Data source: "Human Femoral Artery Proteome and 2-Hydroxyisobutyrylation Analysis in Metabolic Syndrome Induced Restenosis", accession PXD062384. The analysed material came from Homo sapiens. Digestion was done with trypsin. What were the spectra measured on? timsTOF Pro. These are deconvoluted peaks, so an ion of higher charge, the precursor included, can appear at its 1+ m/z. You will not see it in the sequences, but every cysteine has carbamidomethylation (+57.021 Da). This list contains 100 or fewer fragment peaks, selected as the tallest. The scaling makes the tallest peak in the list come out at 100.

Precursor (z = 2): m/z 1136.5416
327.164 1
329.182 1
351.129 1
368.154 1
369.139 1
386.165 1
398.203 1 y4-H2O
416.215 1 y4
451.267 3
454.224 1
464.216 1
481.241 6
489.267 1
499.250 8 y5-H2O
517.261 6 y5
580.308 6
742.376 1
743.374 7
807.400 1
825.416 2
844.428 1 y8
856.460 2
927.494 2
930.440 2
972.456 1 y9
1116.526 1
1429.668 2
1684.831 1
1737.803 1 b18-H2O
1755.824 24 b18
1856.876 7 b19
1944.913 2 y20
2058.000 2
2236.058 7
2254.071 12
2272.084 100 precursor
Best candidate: QKAAQQAASSSGQGQQAQTQ(-17.03)TGK - outside chance
Precursor neutral mass: 2271.069 Da